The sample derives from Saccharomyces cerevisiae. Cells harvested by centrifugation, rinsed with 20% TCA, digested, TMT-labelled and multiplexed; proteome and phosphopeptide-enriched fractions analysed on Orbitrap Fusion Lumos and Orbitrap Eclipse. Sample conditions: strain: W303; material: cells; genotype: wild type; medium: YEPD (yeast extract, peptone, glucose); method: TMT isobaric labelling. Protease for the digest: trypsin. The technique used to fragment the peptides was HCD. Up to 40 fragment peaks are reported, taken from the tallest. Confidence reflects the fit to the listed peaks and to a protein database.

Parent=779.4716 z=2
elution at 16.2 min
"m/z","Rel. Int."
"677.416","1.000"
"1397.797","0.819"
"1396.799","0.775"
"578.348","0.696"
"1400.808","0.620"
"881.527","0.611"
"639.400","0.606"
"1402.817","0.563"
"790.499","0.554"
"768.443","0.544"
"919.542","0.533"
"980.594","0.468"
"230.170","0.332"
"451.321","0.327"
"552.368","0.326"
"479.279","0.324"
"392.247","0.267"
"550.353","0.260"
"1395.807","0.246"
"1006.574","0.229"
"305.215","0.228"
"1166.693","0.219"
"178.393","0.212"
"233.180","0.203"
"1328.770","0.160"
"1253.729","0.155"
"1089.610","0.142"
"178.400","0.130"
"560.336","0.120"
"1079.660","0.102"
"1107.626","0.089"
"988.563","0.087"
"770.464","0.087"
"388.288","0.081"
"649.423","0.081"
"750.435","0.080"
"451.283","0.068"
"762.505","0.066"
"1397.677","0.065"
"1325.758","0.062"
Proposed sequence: [TMTpro]-SSVVIESTK[TMTpro]
Assignment confidence: 99%
Calculated mass: 1556.9271 Da
Precursor mass error: +1.0 ppm
Share of listed intensity explained: 65%
Bonds covered: 8 of 8
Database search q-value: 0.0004
Species: Saccharomyces cerevisiae
Neutral mass: 1556.929 Da
Order taken from the database: none
Fragment annotation: [(305.215, "cleaved tag"), (392.247, "b1"), (451.283, "a2"), (451.321, "y1"), (479.279, "b2"), (550.353, "a3"), (552.368, "y2"), (560.336, "b3-H2O"), (578.348, "b3"), (639.400, "y3"), (649.423, "a4"), (677.416, "b4"), (750.435, "y4-H2O"), (762.505, "a5"), (768.443, "y4"), (770.464, "prec-H2O^2"), (790.499, "b5"), (881.527, "y5"), (919.542, "b6"), (980.594, "y6"), (988.563, "b7-H2O"), (1006.574, "b7"), (1079.660, "y7"), (1089.610, "b8-H2O"), (1107.626, "b8"), (1166.693, "y8")]